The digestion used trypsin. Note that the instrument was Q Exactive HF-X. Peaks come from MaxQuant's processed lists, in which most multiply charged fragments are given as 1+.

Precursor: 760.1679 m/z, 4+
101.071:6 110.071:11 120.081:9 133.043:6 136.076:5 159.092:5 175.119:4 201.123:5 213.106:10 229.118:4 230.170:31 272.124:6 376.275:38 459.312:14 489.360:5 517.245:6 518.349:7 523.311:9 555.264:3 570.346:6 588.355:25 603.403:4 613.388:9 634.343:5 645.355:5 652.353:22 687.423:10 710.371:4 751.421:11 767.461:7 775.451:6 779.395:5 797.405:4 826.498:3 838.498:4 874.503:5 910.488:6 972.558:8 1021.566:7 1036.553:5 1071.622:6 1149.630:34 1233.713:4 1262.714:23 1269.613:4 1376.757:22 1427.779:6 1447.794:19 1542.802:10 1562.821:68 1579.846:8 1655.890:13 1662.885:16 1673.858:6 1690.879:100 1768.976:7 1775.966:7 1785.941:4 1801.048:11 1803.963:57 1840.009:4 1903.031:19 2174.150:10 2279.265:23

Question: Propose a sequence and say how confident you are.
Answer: [+229.1629]-DGDK[+229.1629]FQINADQLVVGDLVEM[+15.9949]K[+229.1629] 99%

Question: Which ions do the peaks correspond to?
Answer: 376.275 y1, 523.311 y2, 652.353 y3, 751.421 y4, 1036.553 y7, 517.245 b3, 874.503 b4, 1021.566 b5, 1149.630 b6, 1262.714 b7, 1376.757 b8, 1447.794 b9, 1562.821 b10, 1690.879 b11, 1803.963 b12, 1903.031 b13, 2174.150 b16, 459.312 y2-CH4SO, 588.355 y3-CH4SO, 634.343 y3-H2O, 687.423 y4-CH4SO, 972.558 y7-CH4SO, 1071.622 y8-CH4SO, 1673.858 b11-NH3, 1785.941 b12-H2O, 1662.885 a11, 1775.966 a12, 201.123 int DL-CO, 229.118 int DL, 272.124 int VGD, 101.071 immonium Q, 120.081 immonium F, 230.170 intact tag

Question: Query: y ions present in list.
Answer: y1, y2, y3, y4 and y7.

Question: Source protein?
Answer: Potassium-transporting ATPase alpha chain 1 (ATP4A, P20648), residues 185 to 205.

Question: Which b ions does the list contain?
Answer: b3, b4, b5, b6, b7, b8, b9, b10, b11, b12, b13 and b16.

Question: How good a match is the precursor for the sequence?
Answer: Error +0.5 ppm vs. calculated m/z 760.1675.